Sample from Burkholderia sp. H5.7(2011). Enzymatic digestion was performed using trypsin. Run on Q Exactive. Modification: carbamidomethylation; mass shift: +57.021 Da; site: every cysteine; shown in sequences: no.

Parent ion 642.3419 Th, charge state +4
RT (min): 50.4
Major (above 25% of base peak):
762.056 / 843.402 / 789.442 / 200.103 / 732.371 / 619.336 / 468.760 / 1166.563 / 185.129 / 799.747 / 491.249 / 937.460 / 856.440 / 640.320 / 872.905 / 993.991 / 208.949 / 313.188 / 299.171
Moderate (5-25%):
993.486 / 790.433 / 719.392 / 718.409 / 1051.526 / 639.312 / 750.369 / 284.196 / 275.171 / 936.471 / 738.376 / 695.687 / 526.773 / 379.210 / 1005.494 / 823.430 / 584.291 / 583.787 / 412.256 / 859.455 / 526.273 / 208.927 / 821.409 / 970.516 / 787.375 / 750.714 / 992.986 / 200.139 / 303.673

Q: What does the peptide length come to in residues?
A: 24 amino acid residues.

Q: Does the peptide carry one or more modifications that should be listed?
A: No modifications to list.

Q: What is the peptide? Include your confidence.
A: VAIAQVLKDEGYIDDFAVKSEGAK
Probability correct: 99%

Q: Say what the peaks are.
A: 275.171 y3; 491.249 y5; 619.336 y6; 718.409 y7; 789.442 y8; 468.760 y9(2+); 1051.526 y10; 526.273 y10(2+); 1166.563 y11; 583.787 y11(2+); 640.320 y12(2+); 750.369 y14(2+); 992.986 y18(2+); 284.196 b3; 200.139 y2-18; 299.171 internal-AQV; 313.188 internal-IAQ; 412.256 internal-IAQV; 526.773 y10(2+) iso1; 584.291 y11(2+) iso1; 993.486 y18(2+) iso1; 993.991 y18(2+) iso2

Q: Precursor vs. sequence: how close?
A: The mass error is +2.3 ppm, as the calculated m/z is 642.3404.

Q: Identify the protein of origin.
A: Small ribosomal subunit protein uS8 (rpsH, A0A0J5WE48, Burkholderia cepacia), residues 34 to 57.

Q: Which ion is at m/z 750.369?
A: The identity of the m/z 750.369 peak is y14(2+): the last 14 residues (GYIDDFAVKSEGAK), charge 2+.